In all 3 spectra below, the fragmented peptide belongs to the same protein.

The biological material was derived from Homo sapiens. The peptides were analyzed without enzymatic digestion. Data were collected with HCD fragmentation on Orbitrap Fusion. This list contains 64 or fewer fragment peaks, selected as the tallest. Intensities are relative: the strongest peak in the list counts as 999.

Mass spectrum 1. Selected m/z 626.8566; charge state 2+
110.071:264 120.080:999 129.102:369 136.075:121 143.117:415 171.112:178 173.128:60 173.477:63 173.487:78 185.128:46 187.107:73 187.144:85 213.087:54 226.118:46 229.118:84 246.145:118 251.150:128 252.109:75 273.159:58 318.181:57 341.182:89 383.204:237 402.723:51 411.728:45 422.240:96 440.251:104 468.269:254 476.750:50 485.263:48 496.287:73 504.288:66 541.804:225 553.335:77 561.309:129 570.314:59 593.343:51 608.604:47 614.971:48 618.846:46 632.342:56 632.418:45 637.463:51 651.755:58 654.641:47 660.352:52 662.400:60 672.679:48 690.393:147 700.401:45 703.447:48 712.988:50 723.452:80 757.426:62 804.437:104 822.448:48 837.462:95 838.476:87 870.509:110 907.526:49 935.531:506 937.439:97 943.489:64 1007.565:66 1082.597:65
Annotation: 110.07 [immonium H], 120.08 [immonium F], 143.12 [a2], 171.11 [b2], 213.09 [internal-PD], 229.12 [y2-NH3], 246.15 [y2], 251.15 [internal-LH], 252.11 [internal-HN], 318.18 [b3], 341.18 [internal-PDK], 383.20 [y3], 440.25 [internal-PDKV], 468.27 [y8++], 496.29 [y4], 504.29 [b9++], 541.80 [y9++], 553.34 [internal-PDKVL], 561.31 [b10++], 690.39 [internal-PDKVLH], 723.45 [y6], 757.43 [b7], 838.48 [y7], 870.51 [b8], 935.53 [y8], 1007.57 [b9], 1082.60 [y9]
Ranked matches:
1) GIFPDKVLHNI, confident, 99%

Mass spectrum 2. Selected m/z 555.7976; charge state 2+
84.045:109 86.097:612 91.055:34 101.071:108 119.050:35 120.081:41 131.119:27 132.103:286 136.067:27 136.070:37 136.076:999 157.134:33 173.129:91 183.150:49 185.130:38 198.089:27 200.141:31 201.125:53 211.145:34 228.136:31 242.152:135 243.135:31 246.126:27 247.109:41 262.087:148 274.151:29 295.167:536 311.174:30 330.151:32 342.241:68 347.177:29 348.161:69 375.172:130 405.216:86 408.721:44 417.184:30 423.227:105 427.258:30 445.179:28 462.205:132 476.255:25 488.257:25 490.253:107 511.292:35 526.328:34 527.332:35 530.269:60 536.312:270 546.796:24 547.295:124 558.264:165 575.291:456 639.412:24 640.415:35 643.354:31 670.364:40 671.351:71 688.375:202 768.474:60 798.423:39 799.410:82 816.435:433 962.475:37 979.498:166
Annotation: 84.05 [immonium Q-NH3], 86.10 [immonium L/I], 101.07 [immonium Q], 132.10 [y1], 136.08 [immonium Y], 173.13 [a2], 200.14 [internal-NI-CO], 201.13 [b2], 228.14 [internal-NI], 242.15 [internal-LQ], 262.09 [internal-M(ox)N], 295.17 [y2], 330.15 [b3-H2O], 348.16 [b3], 375.17 [internal-LM(ox)N], 405.22 [y3-H2O], 423.23 [y3], 445.18 [b4-NH3], 462.21 [b4], 488.26 [internal-LM(ox)NI], 511.29 [b5-CH4SO], 536.31 [y4], 546.80 [precursor-H2O++], 547.30 [a5], 558.26 [b5-NH3], 575.29 [b5], 670.36 [b6-H2O], 671.35 [b6-NH3], 688.38 [b6], 798.42 [b7-H2O], 799.41 [b7-NH3], 816.44 [b7], 962.48 [b8-NH3], 979.50 [b8]
Ranked matches:
1) SLM(ox)NILQYL, confident, 99%
Likely interfering peptide: ALIEVLQPLI (2+), giving 185.13 [b2], 342.24 [y3], 427.26 [b4], 526.33 [b5], 639.41 [b6]

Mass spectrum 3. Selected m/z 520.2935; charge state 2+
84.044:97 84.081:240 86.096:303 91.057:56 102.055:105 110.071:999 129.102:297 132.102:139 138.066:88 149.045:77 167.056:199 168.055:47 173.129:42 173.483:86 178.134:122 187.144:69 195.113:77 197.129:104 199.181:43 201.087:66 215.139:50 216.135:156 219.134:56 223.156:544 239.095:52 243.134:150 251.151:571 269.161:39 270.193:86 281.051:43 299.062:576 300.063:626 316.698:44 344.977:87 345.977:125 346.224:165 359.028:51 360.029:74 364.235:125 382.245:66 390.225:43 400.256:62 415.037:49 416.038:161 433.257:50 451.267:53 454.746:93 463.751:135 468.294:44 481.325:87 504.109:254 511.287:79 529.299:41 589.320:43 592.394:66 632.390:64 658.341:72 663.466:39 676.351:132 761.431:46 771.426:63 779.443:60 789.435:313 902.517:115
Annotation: 84.04 [immonium E-H2O], 84.08 [immonium K-NH3], 86.10 [immonium L/I], 102.06 [immonium E], 110.07 [immonium H], 132.10 [y1], 201.09 [internal-AE], 216.14 [internal-SK], 223.16 [a2], 243.13 [y2-H2O], 251.15 [b2], 316.70 [b6-H2O++], 346.22 [b3-H2O], 364.24 [b3], 390.23 [b7++], 400.26 [internal-ISKA], 433.26 [b4-H2O], 451.27 [b4], 454.75 [b8++], 511.29 [precursor-H2O++], 589.32 [y5], 632.39 [b6-H2O], 658.34 [y6-H2O], 676.35 [y6], 761.43 [b7-H2O], 771.43 [y7-H2O], 779.44 [b7], 789.44 [y7], 902.52 [y8]
Ranked matches:
1) HLISKAEEI, confident, 99%

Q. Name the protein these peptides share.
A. HEAT repeat-containing protein 1 (HEATR1, Q9H583).